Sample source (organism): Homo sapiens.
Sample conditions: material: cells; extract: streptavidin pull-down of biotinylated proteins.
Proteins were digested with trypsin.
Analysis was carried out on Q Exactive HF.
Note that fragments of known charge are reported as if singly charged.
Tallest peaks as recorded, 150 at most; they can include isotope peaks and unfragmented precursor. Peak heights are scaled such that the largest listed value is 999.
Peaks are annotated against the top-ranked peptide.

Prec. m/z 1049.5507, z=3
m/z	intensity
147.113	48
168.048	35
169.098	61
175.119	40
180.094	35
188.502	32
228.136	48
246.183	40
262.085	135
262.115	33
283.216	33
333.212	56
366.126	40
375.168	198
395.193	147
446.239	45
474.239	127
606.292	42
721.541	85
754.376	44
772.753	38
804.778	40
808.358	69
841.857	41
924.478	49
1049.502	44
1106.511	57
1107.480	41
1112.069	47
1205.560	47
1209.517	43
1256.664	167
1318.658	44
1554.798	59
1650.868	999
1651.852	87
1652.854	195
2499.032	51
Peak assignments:
- y1+ +K, 147.11
- y2+ +V, 246.18
- y3+ +S, 333.21
- y12+, 1256.66
- y16+, 1650.87
- b2+ +M(ox)N, 262.09
- b3+ +I, 375.17
- b4+ +V, 474.24
- internal PA, 169.10
- internal NI, 228.14
- internal PPAE, 395.19
- internal PPAEPN, 606.29
Putative peptide: M(ox)NIVPIVNTNDAVVPPAEPNSDLQGVISVK
Match confidence: 0.90
Calculated monoisotopic mass: 3145.6329 Da; Share of listed intensity explained: 60%; Species: Homo sapiens